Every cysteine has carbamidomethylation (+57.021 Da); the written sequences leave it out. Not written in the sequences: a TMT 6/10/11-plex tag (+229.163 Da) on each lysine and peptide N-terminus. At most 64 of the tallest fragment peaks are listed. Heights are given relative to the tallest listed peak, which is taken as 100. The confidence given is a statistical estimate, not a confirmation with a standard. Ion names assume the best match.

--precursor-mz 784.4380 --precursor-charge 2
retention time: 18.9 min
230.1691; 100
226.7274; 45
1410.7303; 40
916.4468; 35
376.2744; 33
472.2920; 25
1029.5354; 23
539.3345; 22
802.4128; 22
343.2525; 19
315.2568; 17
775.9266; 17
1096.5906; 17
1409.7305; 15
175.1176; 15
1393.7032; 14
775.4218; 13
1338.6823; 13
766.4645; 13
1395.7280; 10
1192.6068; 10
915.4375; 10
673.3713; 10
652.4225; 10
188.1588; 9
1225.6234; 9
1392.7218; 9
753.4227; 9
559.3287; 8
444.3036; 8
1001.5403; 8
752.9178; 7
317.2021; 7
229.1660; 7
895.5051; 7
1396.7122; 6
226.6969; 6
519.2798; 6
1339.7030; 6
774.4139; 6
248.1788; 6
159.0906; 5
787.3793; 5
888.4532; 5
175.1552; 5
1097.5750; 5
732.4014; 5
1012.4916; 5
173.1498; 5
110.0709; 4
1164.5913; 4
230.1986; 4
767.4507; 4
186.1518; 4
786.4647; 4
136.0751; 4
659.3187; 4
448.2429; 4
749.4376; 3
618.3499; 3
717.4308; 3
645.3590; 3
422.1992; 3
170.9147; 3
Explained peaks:
whole tag: 230.1691
b6: 916.4468
y1: 376.2744
b2: 472.2920
b7: 1029.5354
y2: 539.3345
b5: 802.4128
b1: 343.2525
a1: 315.2568
parent-NH3++: 775.9266
y7: 1096.5906
parent-H2O++: 775.4218
y4: 766.4645
b8: 1192.6068
b4: 673.3713
y3: 652.4225
y8: 1225.6234
b3: 559.3287
a2: 444.3036
a7: 1001.5403
y5: 895.5051
a5: 774.4139
a6: 888.4532
a8: 1164.5913
imm Y: 136.0751
y4-NH3: 749.4376
Rank 1: LESNENLYK (0.99)
Elemental formula: C64[13C]8H116N14[15N]2O22
Error: -2.8 ppm
Observed mass: 1566.861 Da
Order taken from the database: none

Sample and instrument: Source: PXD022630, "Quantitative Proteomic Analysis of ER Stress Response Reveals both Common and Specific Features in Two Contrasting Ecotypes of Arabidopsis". The sample analysed here came from Arabidopsis thaliana. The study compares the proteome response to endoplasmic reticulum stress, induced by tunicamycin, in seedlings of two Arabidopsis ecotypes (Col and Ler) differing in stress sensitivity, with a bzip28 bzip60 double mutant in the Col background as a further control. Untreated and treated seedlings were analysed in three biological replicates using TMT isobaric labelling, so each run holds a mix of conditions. Recorded for this sample: material: whole seedlings. The protease used was trypsin. Precursors were fragmented using HCD; instrument: Q Exactive.